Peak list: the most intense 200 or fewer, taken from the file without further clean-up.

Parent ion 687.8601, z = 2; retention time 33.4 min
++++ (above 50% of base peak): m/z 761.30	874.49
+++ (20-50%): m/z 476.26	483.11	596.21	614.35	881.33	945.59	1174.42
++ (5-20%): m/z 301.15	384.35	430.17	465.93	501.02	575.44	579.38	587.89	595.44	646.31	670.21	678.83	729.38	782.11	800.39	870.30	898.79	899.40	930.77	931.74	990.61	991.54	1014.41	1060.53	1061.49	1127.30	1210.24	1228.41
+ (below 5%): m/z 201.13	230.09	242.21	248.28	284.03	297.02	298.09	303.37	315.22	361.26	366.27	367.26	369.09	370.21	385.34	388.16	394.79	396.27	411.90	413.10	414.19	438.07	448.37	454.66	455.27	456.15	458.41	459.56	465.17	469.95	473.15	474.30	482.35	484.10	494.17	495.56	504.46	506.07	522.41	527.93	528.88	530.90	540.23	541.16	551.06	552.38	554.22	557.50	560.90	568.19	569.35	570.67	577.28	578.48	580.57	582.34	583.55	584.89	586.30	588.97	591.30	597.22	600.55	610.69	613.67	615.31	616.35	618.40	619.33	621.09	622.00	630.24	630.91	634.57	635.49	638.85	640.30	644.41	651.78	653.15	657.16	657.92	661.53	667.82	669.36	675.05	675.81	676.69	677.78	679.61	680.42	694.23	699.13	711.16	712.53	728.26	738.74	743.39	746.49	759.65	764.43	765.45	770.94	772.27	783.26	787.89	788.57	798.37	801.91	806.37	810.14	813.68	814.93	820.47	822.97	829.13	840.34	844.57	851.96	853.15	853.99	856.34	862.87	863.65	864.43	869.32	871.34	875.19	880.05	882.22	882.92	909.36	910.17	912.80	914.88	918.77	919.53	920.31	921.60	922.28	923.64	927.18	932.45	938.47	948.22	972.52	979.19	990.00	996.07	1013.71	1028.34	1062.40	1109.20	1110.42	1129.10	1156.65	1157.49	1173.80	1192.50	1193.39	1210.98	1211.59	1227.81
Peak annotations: 201.13: b2 | 230.09: y2-H2O | 248.28: y2 | 361.26: y3 | 430.17: b4 | 476.26: y4 | 483.11: b5-H2O | 501.02: b5 | 575.44: y5 | 586.30: a6 | 587.89: y11(2+) | 596.21: b6-H2O | 614.35: b6 | 615.31: b6 M+1 | 646.31: y6 | 678.83: precursor-H2O(2+) | 729.38: b7 | 761.30: y7 | 800.39: b8 | 874.49: y8 | 881.33: b9-H2O | 882.22: b9-H2O M+1 | 899.40: b9 | 945.59: y9 | 1014.41: b10 | 1060.53: y10 | 1061.49: y10 M+1 | 1127.30: b11 | 1156.65: y11-H2O | 1157.49: y11-H2O M+1 | 1174.42: y11 | 1228.41: b12
Best match: SINDAIDAVDLTK, probability 99%
Formula: C58H99N15O23
Share of listed intensity explained: 63%
Protein match: DUF1858 domain-containing protein (ACWI_30300, A0A1F2PET9)
Taxon: Acetobacterium wieringae
Neutral mass: 1373.706 Da
Stretches of unproven order: S1-I2

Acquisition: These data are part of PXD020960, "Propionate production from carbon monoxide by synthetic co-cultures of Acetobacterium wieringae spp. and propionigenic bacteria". Species in the dataset: Acetobacterium wieringae and Anaerotignum neopropionicum DSM 3847. Proteolysis: trypsin. MS2 spectra: CID, acquired on LTQ Orbitrap. Fragments were measured at unit resolution, so match them within 0.5 m/z.